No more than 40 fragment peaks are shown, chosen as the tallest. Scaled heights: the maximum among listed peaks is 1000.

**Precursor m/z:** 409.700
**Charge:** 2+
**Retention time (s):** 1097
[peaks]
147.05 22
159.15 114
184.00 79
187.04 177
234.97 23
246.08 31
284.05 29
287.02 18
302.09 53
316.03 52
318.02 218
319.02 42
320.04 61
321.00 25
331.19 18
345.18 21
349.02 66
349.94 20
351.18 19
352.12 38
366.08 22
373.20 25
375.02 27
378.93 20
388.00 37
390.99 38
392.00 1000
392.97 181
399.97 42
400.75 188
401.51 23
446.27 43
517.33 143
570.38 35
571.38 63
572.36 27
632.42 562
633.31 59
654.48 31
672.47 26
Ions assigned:
147.05	y1
159.15	a2
187.04	b2
284.05	b3-H2O
302.09	b3
331.19	y3
345.18	a4
373.20	b4
400.75	p-H2O(2+)
446.27	y4
517.33	y5
632.42	y6
633.31	y6 isotope
Proposed sequence: DADADAIK, 99%
Modified residues: none
Formula: C33H55N9O15
Monoisotopic mass: 817.3818 Da
Share of listed intensity explained: 39%
Cleavages seen: 5 of 7
Protein match: Cytochrome C biogenesis protein (BAE27_14850, A0A1E7YIX7)
Position in protein: 15-22
Precursor neutral mass: 817.385 Da
Stretches of unproven order: D1-A2, A6-I7

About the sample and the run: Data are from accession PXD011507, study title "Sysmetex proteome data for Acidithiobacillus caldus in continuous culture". The material is from Acidithiobacillus caldus. Sample details: strain: DSM 8584; genome: GCF_000175575.2; setting: axenic continuous culture, 38 °C; medium: Mackintosh basal salt medium with 5 mM potassium tetrathionate, pH 2.0. Proteolytic enzyme: trypsin. MS instrument: LTQ Orbitrap Elite | fragmentation: CID. Fragment masses are of low resolution, good to about 0.5 m/z.